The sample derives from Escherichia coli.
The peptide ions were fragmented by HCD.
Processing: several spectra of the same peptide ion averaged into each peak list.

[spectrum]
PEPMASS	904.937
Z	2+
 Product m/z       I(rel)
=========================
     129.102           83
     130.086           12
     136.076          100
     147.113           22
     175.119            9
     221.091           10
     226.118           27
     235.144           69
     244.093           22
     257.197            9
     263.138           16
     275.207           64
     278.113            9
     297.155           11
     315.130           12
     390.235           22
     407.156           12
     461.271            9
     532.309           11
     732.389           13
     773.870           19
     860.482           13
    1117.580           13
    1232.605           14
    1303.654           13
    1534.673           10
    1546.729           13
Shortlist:
1) VYGGEADAADKAEAAN[+0.9840]KK, probability 99%
Modifications: deamidation on N16 | Intensity explained: 93% | Species: Escherichia coli
Fragment matches: y1 = 147.113; y2 = 275.207; y3 = 390.235; y4 = 461.271; y5 = 532.309; y7 = 732.389; y8 = 860.482; y11 = 1117.580; y12 = 1232.605; y13 = 1303.654; y16 = 1546.729; y16++ = 773.870; b2 = 263.138; b16 = 1534.673; y1-H2O = 129.102; y1-NH3 = 130.086; y2-H2O = 257.197; a2 = 235.144; int. YG = 221.091; int. GGE = 244.093; int. YGG = 278.113; int. GGEA = 315.130; int. YGGE = 407.156; imm. Y = 136.076